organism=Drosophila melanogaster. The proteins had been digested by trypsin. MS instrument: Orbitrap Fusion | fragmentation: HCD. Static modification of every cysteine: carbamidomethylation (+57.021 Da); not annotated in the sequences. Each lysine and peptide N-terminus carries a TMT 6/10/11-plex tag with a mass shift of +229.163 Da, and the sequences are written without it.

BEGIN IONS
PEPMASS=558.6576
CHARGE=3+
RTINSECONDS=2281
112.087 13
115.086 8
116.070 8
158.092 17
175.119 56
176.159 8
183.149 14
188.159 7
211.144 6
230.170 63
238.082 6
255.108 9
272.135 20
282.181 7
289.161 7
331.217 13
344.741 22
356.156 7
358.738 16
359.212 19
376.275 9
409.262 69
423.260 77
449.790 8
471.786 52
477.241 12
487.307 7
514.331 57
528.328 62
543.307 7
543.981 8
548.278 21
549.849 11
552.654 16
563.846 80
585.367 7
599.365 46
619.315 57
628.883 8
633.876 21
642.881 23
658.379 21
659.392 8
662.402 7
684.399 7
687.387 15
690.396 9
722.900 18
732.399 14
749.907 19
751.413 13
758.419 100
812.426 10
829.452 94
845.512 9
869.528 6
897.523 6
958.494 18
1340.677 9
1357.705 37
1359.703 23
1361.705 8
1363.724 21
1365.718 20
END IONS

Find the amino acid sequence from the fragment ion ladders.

The precursor m/z of 558.6576 at charge 3+ translates to a neutral mass of 1672.951 Da.

y series, read from the C-terminus, beginning at water plus a proton (19.018):
y1 175.119: +156.101 = R
y2 289.161: +114.042 = N
y4 477.241: +188.080 = a mass that would fit G + M, or S + T
y5 548.278: +71.037 = A
y6 619.315: +71.037 = A
y7 732.399: +113.084 = L/I
y8 829.452: +97.053 = P
y9 958.494: +129.042 = E
Intact peptide (MH+) less the final y ion: 715.46 = a mass that would fit E + K(+229.16), after taking off the terminal +229.16

The b ladder begins at 1.007 (a proton) and is read from the N-terminus:
b1 359.212: +358.205 = E with the terminal +229.16
b3 845.512: +486.300 = a mass that would fit E + K(+229.16)

Joining the ladders at b 359.212 and y 958.494: 357.26 = K(+229.16)

The steps fix EKEPLAA<188.080>NR, where a mass stands for residues that they leave open. Read L as L or I.

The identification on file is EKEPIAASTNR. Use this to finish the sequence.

Gap 188.080 -> ST (188.080)
Peptide mass: 1672.951 Da (calculated).

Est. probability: 99%
Annotation: y8+ (829.452) | b6++ (563.846) | b3++ (423.260) | intact tag (230.170) | b5++ (528.328) | y6+ (619.315) | y1+ (175.119) | b4++ (471.786) | b7++ (599.365) | b8++ (642.881) | b8-H2O++ (633.876) | y10++ (658.379) | y5+ (548.278) | y2-NH3+ (272.135) | b1+ (359.212) | y9+ (958.494) | y1-NH3+ (158.092) | b2++ (358.738) | precursor-H2O+++ (552.654) | y7+ (732.399) | internal-PI-CO (183.149) | Imm-R-NH3 (112.087) | a1+ (331.217) | y4+ (477.241) | y8-NH3+ (812.426) | b3+ (845.512) | y2+ (289.161) | internal-PIA (282.181) | internal-KE (487.307) | b9-H2O++ (684.399) | internal-PI (211.144)